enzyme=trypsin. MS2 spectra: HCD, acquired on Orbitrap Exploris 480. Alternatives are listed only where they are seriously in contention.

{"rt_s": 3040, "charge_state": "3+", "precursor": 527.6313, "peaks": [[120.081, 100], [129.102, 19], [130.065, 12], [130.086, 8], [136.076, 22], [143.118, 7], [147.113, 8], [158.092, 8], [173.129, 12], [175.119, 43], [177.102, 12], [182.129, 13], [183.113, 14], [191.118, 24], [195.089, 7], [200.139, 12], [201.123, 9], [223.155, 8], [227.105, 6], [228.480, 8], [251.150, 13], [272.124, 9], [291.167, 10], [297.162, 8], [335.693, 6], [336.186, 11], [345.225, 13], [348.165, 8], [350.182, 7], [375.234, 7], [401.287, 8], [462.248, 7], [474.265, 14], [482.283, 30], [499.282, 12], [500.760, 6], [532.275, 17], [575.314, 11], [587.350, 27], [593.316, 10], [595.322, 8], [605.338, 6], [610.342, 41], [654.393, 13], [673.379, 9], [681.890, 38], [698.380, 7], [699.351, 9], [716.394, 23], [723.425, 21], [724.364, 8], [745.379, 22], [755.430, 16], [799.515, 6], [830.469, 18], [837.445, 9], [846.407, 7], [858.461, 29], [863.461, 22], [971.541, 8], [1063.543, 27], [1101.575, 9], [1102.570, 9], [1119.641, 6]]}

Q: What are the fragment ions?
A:
175.119	y1 +R
482.283	y4 +GHI
610.342	y5 +Q
723.425	y6 +L
1119.641	y9 +PWL
681.890	y11++ +SR
755.430	y12++ +F
462.248	b4
745.379	b6 +PW
858.461	b7 +L
971.541	b8 +L
158.092	y1-NH3
593.316	y5-NH3
297.162	y5-NH3++
673.379	y11-NH3++
191.118	a2
830.469	a7
195.089	internal-GH
223.155	internal-HI-CO
251.150	internal-HI
120.081	Imm-F

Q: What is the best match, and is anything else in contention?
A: AFSRPWLLQGHIR
Match confidence: confident
Next best: nothing close
Probably mixed in: QVHLTHFELEGLR (3+), giving y3 345.225, y4 474.265, y5 587.350, y6 716.394, y7 863.461